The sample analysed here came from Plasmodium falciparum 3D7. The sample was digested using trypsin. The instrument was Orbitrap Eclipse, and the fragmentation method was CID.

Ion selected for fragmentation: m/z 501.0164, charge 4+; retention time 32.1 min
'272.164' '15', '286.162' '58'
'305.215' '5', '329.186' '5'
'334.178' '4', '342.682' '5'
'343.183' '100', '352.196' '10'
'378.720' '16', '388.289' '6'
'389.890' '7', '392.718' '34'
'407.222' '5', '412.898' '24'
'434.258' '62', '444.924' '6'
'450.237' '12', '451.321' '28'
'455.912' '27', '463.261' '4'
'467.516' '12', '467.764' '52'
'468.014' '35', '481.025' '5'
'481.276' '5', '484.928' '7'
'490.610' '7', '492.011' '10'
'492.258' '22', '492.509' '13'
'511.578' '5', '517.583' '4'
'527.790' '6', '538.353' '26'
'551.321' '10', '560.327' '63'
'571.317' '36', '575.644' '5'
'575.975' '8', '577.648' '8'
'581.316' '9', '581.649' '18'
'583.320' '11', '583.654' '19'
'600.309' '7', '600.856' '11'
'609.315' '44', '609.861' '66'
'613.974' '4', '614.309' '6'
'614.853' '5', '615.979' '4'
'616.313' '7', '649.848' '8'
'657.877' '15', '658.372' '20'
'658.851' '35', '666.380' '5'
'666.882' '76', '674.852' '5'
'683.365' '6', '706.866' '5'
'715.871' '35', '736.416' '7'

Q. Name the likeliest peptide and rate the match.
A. {"(tmtpro)-EHNVNRIS(ph)ESK(tmtpro)": "good, 85%", "(tmtpro)-EHNVNRISES(ph)K(tmtpro)": "speculative, 10%"}
These differ only in where the modification sits.

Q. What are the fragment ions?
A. 451.321 is y_1 +K(tmtpro) | 538.353 is y_2 +S | 609.315 is y_7^2+ | 658.851 is y_8^2+ +V | 715.871 is y_9^2+ +N | 434.258 is b_1 +(tmtpro)-E | 571.317 is b_2 +H | 286.162 is b_2^2+ | 343.183 is b_3^2+ +N | 392.718 is b_4^2+ +V | 527.790 is b_6^2+ +NR | 352.196 is b_6^3+ | 389.890 is b_7^3+ +I | 517.583 is b_10^3+ +S(ph)ES | 736.416 is y_4-98 | 560.327 is y_7-98^2+ | 600.309 is y_7-18^2+ | 609.861 is y_8-98^2+ | 649.848 is y_8-18^2+ | 666.882 is y_9-98^2+ | 706.866 is y_9-18^2+ | 334.178 is b_3-18^2+ | 683.365 is b_9-98^2+ | 305.215 is whole tag

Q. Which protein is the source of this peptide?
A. non-specific serine/threonine protein kinase (PF3D7_0805700, C0H4R8), residues 965 to 975.

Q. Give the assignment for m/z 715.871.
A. The peak at m/z 715.871 is y_9^2+: the last 9 residues (NVNRISESK), charge 2+.

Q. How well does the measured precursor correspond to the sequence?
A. Expected m/z 501.0157; deviation +1.4 ppm.

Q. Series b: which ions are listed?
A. b1, b2, b3, b4, b6, b7 and b10.